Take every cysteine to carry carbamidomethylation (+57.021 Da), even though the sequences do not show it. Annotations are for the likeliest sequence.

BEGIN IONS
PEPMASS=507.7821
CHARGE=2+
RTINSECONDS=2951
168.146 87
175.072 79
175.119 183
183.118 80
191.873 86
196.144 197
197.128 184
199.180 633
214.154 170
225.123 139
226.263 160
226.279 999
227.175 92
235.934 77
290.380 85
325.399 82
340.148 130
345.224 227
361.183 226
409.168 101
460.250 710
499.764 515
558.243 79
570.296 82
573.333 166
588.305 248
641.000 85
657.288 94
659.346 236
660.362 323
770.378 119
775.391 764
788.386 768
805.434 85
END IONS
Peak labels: y1 (175.119) | y3 (345.224) | y4 (460.250) | y6 (588.305) | y7 (659.346) | y8 (788.386) | b2 (227.175) | y6-H2O (570.296) | y8-H2O (770.378) | a2 (199.180)
Suggested sequence: LIEAGADGLR (confident, 99%)
Modified residues: none
Theoretical neutral mass: 1013.5506 Da
Precursor error: -0.9 ppm
Matched intensity: 40%
Cleavages seen: 6 of 9
Source protein: Inosine-5'-monophosphate dehydrogenase (CHLRE_14g614300v5, A8JAP7)
Observed mass: 1013.550 Da
Order taken from the database: G5-A6, G8-L9

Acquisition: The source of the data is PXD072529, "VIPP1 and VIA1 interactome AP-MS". The study covers Synechocystis sp. PCC 6803 and Chlamydomonas reinhardtii. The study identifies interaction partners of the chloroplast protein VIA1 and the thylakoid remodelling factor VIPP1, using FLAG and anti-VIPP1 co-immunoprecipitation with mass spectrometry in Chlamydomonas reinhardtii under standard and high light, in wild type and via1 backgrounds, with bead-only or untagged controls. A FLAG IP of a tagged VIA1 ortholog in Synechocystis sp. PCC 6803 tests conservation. Conditions of this sample: extract: co-immunoprecipitation eluate, in-gel trypsin digest. Enzyme used for proteolysis: trypsin. Precursor fragmentation: HCD.